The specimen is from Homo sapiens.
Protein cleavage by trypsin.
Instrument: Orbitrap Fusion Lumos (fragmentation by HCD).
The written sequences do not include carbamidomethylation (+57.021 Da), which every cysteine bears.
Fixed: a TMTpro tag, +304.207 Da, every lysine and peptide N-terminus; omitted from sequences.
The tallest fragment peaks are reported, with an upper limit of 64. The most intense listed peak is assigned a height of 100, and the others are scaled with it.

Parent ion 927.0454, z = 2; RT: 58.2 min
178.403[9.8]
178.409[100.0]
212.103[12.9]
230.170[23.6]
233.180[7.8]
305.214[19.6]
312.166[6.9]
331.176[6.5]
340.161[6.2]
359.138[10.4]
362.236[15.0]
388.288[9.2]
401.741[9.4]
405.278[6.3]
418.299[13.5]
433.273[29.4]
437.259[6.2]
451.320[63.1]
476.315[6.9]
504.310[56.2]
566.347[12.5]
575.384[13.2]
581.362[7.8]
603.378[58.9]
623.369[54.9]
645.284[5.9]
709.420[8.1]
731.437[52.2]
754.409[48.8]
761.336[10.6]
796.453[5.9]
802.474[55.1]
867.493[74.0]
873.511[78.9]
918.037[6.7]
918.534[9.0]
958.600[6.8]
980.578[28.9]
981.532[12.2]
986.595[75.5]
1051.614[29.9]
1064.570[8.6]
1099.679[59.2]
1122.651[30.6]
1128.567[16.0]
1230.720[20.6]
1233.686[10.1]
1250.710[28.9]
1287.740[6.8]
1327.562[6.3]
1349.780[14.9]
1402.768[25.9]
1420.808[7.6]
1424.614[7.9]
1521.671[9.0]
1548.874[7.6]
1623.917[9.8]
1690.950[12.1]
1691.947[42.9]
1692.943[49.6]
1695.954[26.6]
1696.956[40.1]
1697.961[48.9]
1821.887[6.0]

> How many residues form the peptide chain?
Residues: 13.

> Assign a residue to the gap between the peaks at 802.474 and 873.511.
Here the gap is 71.037, a match for alanine (A) with its residue mass of 71.037.

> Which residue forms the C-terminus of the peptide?
Lysine, written K.

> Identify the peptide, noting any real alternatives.
GAAVQAAILMGDK
Est. probability: 99%

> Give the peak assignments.
873.511 is b7; 986.595 is b8; 867.493 is y5; 451.320 is y1; 1099.679 is b9; 603.378 is b4; 504.310 is b3; 802.474 is b6; 623.369 is y3; 731.437 is b5; 754.409 is y4; 1122.651 is y8; 1051.614 is y7; 433.273 is b2; 1250.710 is y9; 980.578 is y6; 1402.768 is b12; 1230.720 is b10; 305.214 is intact tag; 362.236 is b1; 1349.780 is y10; 575.384 is a4; 566.347 is y2; 1233.686 is y9-NH3; 918.534 is p-NH3++; 1420.808 is y11; 476.315 is a3; 1287.740 is b11; 958.600 is a8; 918.037 is p-H2O++; 405.278 is a2

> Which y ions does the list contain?
y1, y2, y3, y4, y5, y6, y7, y8, y9, y10 and y11.